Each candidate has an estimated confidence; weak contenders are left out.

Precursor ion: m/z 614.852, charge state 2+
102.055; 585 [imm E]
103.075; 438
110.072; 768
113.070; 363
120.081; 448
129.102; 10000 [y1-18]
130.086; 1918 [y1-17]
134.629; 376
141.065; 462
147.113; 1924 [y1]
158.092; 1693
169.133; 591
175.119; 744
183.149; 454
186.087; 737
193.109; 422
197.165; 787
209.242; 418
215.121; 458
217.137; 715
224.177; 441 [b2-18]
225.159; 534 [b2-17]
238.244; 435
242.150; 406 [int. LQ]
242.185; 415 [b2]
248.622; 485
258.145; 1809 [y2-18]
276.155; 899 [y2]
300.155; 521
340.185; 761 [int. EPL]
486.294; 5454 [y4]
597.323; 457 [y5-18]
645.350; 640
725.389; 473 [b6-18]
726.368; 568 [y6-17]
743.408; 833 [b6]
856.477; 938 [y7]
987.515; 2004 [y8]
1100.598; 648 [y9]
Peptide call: KLMLQEPLEK - 99%
Chemical formula: C55H97N13O16S | Calculated monoisotopic mass: 1227.6897 Da | Matched intensity: 72% | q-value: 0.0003 | Protein match: Cytochrome c oxidase assembly protein COX19 (COX19, Q49B96) | Organism: Homo sapiens | Precursor neutral mass: 1227.689 Da

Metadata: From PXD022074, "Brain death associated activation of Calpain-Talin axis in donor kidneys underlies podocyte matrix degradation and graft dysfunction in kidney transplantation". The material is from Homo sapiens. Experimental condition: run type: fraction series; material: kidney cortex biopsy, pooled; fraction: gel slice 23. Cleaved with trypsin. Measurements were performed with Q Exactive HF as the instrument.